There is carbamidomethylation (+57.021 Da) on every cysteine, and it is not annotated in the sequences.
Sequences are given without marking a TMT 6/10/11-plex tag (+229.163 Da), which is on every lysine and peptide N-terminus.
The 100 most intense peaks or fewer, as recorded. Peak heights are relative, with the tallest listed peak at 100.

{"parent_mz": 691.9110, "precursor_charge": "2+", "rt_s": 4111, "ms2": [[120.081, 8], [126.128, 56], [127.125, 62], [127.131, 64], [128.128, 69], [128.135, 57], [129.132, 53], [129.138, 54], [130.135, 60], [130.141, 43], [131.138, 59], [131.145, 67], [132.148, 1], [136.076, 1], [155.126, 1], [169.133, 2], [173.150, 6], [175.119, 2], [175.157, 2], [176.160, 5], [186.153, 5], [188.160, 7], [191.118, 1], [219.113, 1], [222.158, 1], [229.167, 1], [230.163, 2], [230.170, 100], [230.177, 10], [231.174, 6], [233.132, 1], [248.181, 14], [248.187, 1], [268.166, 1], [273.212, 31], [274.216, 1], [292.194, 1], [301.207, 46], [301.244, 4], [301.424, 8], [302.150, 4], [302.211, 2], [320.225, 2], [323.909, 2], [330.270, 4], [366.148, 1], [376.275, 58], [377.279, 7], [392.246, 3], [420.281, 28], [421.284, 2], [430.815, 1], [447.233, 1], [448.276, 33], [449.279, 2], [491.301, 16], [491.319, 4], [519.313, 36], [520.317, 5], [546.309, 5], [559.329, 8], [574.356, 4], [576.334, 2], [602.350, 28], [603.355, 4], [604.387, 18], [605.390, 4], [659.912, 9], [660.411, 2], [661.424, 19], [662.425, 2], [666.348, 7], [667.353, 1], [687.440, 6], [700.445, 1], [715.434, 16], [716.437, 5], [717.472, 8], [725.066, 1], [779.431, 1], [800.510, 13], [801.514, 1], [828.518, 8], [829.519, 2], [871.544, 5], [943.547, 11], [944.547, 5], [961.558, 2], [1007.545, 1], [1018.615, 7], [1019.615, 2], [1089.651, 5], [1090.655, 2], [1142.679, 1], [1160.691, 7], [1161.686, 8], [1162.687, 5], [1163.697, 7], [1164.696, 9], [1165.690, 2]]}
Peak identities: y1 = 376.275 | y2 = 491.301 | y3 = 604.387 | y4 = 717.472 | b1 = 301.207 | b2 = 448.276 | b3 = 519.313 | b4 = 666.348 | b5 = 779.431 | b7 = 1007.545 | y4-17 = 700.445 | y5-64 = 800.510 | y6-64 = 871.544 | y7-64 = 1018.615 | b4-64 = 602.350 | b5-64 = 715.434 | b6-64 = 828.518 | b7-64 = 943.547 | a1 = 273.212 | a2 = 420.281 | a3 = 491.319 | parent-64^2 = 659.912 | internal FA-28 = 191.118 | internal FA = 219.113 | internal FAM[Oxidation] = 366.148 | Imm-F = 120.081 | tag ion = 230.170 | tag reporter = 126.128 | tag reporter = 127.125 | tag reporter = 127.131 | tag reporter = 128.128 | tag reporter = 128.135 | tag reporter = 129.132 | tag reporter = 129.138 | tag reporter = 130.135 | tag reporter = 130.141 | tag reporter = 131.138 | tag reporter = 131.145 | tag reporter 13C = 132.148 | tag ion 13C = 231.174 | a1 13C = 274.216 | y1 13C = 377.279 | a2 13C = 421.284 | b2 13C = 449.279 | b3 13C = 520.317 | b4-64 13C = 603.355 | y3 13C = 605.390 | parent-64^2 13C = 660.411 | b4 13C = 667.353 | b5-64 13C = 716.437 | y5-64 13C = 801.514 | b6-64 13C = 829.519 | b7-64 13C = 944.547 | y7-64 13C = 1019.615
Call: AFAM[Oxidation]IIDK (secure, 99%)
Monoisotopic mass: 1381.8045 Da | Intensity explained: 86% | Cleavages seen: 7 of 7 | Precursor neutral mass: 1381.807 Da | Order not shown by the fragments: none

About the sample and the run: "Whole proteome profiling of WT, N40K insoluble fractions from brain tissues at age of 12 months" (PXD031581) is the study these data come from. Taxonomy: Mus musculus. Hippocampus extracted with RIPA; insoluble pellet in 8 M urea/2% SDS, in-gel digestion, TMT labeling, basic pH RP-HPLC into 80 fractions, 2.5 h C18 nanoLC gradient, Q Exactive HF data-dependent MS/MS. Experimental condition: run type: fraction series; material: hippocampus; time: 12 months of age; extract: RIPA-insoluble fraction (8 M urea, 2% SDS); tmt mix: wild type and N40K transgenic; fraction: 33. The proteins were cleaved with trypsin. Setup: Q Exactive HF, HCD.